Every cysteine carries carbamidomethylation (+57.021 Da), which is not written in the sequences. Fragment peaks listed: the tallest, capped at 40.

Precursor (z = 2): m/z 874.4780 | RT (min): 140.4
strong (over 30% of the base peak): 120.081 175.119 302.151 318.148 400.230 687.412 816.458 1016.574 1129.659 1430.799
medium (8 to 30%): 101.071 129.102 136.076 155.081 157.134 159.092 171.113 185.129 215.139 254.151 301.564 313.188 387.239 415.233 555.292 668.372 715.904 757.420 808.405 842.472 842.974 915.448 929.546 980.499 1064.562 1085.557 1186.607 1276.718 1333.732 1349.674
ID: LGM(+15.99)PGFLSLEAQSLLR
Certainty: 0.99
Alternative assignments: n/a
Calculated monoisotopic mass: 1746.9338 Da | Intensity explained: 69% | Cleavages seen: 10 of 15 | From protein: Ribosomal protein S6 kinase (DPMN_046043, A0A9D4I1X2)
Marked peaks:
- 175.119: y1
- 687.412: y6
- 816.458: y7
- 929.546: y8
- 1016.574: y9
- 1129.659: y10
- 1276.718: y11
- 1333.732: y12
- 1430.799: y13
- 715.904: y13^2+
- 171.113: b2
- 318.148: b3
- 254.151: b3-CH4SO
- 555.292: b6-CH4SO
- 668.372: b7-CH4SO
- 842.472: prec-CH4SO^2+
- 155.081: int PG
- 302.151: int PGF
- 415.233: int PGFL
- 101.071: imm(Q)
- 120.081: imm(F)
- 842.974: prec-CH4SO^2+ 13C

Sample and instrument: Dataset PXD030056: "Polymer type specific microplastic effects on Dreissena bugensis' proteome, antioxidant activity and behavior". This sample is of Dreissena rostriformis bugensis origin. Sample conditions: material: digestive gland. Proteins were cut into peptides with trypsin. The mass spectrometer was Q Exactive HF-X.